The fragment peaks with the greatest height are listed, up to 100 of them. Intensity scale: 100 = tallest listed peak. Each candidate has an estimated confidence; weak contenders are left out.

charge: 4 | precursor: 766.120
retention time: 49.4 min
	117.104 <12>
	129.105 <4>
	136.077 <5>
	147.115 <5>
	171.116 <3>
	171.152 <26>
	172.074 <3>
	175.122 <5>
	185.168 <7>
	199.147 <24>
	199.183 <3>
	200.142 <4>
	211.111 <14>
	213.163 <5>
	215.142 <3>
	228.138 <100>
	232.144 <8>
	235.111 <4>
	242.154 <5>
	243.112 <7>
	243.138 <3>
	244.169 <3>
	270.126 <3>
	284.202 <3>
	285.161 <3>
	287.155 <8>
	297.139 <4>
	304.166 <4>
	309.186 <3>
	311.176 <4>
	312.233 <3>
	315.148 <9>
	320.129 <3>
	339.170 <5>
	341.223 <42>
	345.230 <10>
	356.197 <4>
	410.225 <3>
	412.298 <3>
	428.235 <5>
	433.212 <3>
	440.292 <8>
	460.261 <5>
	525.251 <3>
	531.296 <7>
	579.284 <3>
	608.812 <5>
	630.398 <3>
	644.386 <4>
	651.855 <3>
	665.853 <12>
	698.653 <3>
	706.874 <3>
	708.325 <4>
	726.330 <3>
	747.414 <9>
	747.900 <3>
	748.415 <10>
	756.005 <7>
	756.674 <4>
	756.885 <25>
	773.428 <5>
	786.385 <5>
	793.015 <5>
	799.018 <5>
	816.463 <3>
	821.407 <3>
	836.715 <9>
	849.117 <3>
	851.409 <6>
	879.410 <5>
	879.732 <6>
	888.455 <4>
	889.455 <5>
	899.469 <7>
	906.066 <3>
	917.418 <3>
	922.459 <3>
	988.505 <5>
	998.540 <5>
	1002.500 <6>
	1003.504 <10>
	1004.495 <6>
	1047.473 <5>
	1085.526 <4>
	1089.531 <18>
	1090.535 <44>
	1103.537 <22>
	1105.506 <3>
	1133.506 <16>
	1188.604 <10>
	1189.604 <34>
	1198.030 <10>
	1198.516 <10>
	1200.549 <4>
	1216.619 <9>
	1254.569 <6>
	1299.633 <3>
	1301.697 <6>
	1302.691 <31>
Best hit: VVLNGALEGDYNDHIEFINREDDEER
Confidence: very likely
Modified residues: none; Chemical formula: C130H197N37O49; Calculated monoisotopic mass: 3060.4061 Da; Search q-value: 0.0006; Species: Brochothrix thermosphacta; Neutral mass: 3060.451 Da
Fragment matches: 175.122 is y1; 304.166 is y2; 433.212 is y3; 726.330 is y11^2; 851.409 is y13^2; 1047.473 is y16^2; 698.653 is y16^3; 1133.506 is y18^2; 756.005 is y18^3; 1198.030 is y19^2; 799.018 is y19^3; 1254.569 is y20^2; 836.715 is y20^3; 917.418 is y23^3; 199.147 is b2; 312.233 is b3; 171.152 is a2; 136.077 is immonium Y

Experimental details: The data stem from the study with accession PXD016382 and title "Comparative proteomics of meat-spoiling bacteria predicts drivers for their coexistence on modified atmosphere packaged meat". Recorded for this sample: material: bacterial cells; medium: meat simulation medium; time: exponential growth phase. Protease for the digest: trypsin. For these measurements the instrument was Q Exactive HF-X and fragmentation was done by HCD.